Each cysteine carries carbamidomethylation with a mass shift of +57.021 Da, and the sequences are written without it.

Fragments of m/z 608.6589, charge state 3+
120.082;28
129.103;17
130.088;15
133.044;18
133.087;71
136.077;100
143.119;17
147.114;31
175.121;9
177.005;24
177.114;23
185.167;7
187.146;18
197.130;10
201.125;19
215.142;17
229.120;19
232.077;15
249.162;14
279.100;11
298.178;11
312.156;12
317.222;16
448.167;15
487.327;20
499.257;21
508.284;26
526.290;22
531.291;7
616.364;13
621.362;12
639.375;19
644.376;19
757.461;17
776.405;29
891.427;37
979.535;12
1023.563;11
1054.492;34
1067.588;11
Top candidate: VETITIIYDCEGLGLK
Certainty: high
Elemental formula: C81H134N18O27S | Theoretical neutral mass: 1822.9387 Da | Error: +8.9 ppm | Source protein: SEC14-like protein 2 (SEC14L2, O76054) | Position in protein: 146-161 | Order not shown by the fragments: V1-E2, T3-I7, G12-L13, G14-L15
Annotation:
  129.103 y1-H2O
  130.088 y1-NH3
  133.044 imm(C(cam))
  136.077 imm(Y)
  147.114 y1
  187.146 int. TI-CO
  197.130 int. TI-H2O
  201.125 a2
  215.142 int. TI
  229.120 b2
  279.100 int. YD
  312.156 b3-H2O
  317.222 y3
  487.327 y5
  526.290 b5-H2O
  616.364 y6
  639.375 b6-H2O
  776.405 y7
  891.427 y8
  1054.492 y9

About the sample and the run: Taxonomy: Homo sapiens. Sample details: method: Q Exactive, LC-MS/MS. Proteolytic enzyme: trypsin. Fragmentation | HCD.